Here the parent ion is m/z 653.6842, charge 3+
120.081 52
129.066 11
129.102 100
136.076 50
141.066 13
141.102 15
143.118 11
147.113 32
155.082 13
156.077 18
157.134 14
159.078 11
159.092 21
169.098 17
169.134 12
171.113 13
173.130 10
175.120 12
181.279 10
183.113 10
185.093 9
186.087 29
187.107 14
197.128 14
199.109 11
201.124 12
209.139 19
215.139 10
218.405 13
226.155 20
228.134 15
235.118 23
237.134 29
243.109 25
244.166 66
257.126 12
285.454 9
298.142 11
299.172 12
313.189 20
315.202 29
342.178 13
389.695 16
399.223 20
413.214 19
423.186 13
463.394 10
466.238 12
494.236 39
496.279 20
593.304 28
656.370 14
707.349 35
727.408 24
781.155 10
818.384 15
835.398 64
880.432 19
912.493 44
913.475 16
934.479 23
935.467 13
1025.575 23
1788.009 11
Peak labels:
- 129.102: y1-H2O
- 244.166: y2
- 835.398: b9
- 912.493: y9
- 494.236: b5
- 707.349: b7
- 147.113: y1
- 237.134: b2
- 315.202: y3
- 593.304: b6
- 243.109: internal-NAG
- 727.408: y7
- 1025.575: y10
- 934.479: b10
- 226.155: y2-H2O
- 413.214: internal-ANQV
- 209.139: a2
- 389.695: b8^2
- 818.384: b9-NH3
- 228.134: internal-AGV
- 656.370: y6
- 342.178: internal-NQV
- 466.238: a5
- 257.126: internal-GQA
- 299.172: internal-LGQ
Ranked matches:
1. HVADAVNAGVLGQANQVAPK, very high
Molecular formula: C84H139N27O27; Monoisotopic mass: 1958.0334 Da; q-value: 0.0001; Observed mass: 1958.031 Da; Stretches of unproven order: H1-V2, A3-A5, G12-Q13, N15-V17

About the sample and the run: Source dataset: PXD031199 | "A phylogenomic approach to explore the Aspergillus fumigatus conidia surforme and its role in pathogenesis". Experimental condition: material: conidial surface peptides (trypsin shaving); medium: potato dextrose agar. Digestion enzyme: trypsin. Measured on Q Exactive HF.